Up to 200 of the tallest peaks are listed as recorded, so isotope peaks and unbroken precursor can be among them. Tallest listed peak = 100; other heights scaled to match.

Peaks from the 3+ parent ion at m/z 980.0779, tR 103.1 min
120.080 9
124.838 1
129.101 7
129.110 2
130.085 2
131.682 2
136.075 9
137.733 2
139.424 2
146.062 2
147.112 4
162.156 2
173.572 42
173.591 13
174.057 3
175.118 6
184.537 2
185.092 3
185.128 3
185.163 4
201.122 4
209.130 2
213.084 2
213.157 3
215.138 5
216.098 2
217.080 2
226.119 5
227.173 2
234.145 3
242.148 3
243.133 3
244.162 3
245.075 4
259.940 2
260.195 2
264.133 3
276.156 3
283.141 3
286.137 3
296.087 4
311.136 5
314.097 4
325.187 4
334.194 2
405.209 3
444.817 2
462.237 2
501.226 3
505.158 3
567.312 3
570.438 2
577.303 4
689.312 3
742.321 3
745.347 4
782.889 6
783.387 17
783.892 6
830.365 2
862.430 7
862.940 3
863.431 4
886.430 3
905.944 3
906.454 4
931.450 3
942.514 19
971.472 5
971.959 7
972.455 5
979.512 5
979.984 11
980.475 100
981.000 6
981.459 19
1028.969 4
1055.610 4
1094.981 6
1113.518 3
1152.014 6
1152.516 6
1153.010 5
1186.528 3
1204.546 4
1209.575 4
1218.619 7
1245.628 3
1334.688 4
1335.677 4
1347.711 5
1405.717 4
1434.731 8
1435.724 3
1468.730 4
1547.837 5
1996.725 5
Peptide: [Acetyl]-MEDSMDMDMSPLRPQNYLFGC[Methylthio]ELK
Match confidence: 0.90
Precursor mass error: -2.3 ppm
Explained intensity: 15%
Cleavages seen: 10 of 23
Protein's organism: Mus musculus
Fragment assignments:
120.080  immonium F
129.101  y_1-H2O
130.085  y_1-NH3
136.075  immonium Y
146.062  a_1
147.112  y_1
174.057  b_1
260.195  y_2
501.226  y_8-NH3^2
505.158  b_4
742.321  y_6
862.430  y_14^2
905.944  y_15^2
971.472  y_16^2
1028.969  y_17^2
1152.014  y_19^2
1152.516  y_19^2 M+1
1153.010  y_19^2 M+2

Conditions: Taxon: Mus musculus. Lacrimal glands lysed in 8 M urea buffer, sonicated; 200 µg protein digested with trypsin/Lys-C on S-Trap; nanoLC (C18, 120 min gradient) on Orbitrap Fusion, DDA top-20 HCD, label-free quantitation. Conditions of this sample: material: lacrimal gland; strain: BALB/c; health: healthy control; time: 38 weeks of age; extract: urea lysate, S-Trap tryptic digest. The proteins underwent trypsin digestion. Data were collected with HCD fragmentation on Orbitrap Fusion ETD.